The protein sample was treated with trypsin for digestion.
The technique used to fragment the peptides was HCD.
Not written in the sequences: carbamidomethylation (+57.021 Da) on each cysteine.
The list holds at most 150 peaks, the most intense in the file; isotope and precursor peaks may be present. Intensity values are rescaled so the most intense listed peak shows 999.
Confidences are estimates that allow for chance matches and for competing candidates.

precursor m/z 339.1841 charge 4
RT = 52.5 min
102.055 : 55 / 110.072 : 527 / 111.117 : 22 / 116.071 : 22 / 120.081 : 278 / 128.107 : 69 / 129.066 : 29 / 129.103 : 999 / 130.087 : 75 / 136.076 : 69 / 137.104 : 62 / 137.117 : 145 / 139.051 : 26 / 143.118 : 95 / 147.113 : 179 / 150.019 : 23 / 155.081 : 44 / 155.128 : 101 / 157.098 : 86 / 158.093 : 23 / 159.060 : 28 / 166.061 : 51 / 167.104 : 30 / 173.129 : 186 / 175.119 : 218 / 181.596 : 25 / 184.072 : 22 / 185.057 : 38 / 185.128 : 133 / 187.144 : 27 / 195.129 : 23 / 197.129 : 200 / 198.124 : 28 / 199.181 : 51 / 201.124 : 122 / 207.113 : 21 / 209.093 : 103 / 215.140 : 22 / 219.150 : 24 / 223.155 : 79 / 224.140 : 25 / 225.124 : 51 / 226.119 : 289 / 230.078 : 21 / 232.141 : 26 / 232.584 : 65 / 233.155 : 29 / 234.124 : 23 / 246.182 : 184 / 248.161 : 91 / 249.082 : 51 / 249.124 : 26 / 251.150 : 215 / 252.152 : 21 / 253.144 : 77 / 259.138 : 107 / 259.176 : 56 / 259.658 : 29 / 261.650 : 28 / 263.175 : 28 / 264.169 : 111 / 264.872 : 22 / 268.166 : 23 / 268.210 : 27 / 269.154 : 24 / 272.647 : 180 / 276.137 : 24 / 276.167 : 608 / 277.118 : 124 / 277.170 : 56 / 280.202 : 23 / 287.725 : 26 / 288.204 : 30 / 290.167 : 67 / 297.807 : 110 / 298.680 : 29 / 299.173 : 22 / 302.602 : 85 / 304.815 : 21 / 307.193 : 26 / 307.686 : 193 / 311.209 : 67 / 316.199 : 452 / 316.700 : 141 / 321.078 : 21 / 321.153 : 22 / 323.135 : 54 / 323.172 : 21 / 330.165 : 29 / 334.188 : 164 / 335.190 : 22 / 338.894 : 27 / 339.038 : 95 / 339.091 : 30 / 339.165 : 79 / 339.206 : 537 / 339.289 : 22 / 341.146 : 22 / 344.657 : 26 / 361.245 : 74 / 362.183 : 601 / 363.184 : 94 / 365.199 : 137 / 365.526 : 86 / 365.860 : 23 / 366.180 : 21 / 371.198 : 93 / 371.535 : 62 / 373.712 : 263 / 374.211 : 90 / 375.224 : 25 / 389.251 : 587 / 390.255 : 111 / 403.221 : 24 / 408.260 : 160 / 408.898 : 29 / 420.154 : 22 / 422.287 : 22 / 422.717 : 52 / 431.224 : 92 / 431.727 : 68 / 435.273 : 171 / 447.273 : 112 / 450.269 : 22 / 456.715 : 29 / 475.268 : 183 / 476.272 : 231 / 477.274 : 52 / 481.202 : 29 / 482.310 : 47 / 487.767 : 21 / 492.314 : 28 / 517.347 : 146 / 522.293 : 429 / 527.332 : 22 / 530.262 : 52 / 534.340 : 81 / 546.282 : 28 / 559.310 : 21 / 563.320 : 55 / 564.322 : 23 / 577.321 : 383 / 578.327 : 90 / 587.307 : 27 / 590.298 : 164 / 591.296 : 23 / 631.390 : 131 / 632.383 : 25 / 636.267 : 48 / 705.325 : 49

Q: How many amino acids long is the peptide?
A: A total of 11 residues.

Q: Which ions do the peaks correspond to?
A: 102.06: a(1), 110.07: Imm-H, 158.09: y(1)-17, 175.12: y(1), 181.60: b(3)-18^2, 195.13: y(3)^2, 215.14: a(2), 225.12: b(2)-18, 259.14: y(2)-17, 259.18: y(4)^2, 276.17: y(2), 277.17: y(2) isotope, 307.19: y(5)-18^2, 307.69: y(5)-17^2, 316.20: y(5)^2, 316.70: y(5)^2 isotope, 362.18: b(3)-18, 363.18: b(3)-18 isotope, 365.20: y(6)-17^2, 366.18: int(HLD), 371.20: y(9)^3, 371.54: y(9)^3 isotope, 373.71: y(6)^2, 374.21: y(6)^2 isotope, 389.25: y(3), 390.26: y(3) isotope, 408.90: y(10)^3, 422.72: y(7)-17^2, 431.22: y(7)^2, 431.73: y(7)^2 isotope, 475.27: b(4)-18, 481.20: int(HLDN[Deamidated]), 487.77: y(8)^2, 517.35: y(4), 590.30: b(10)^2, 631.39: y(5), 705.33: b(6)-18

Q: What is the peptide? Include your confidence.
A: ELHLDN[Deamidated]NKLTR [secure, 98%]

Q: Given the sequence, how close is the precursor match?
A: The m/z calculates to 339.1835, so the error is +1.8 ppm.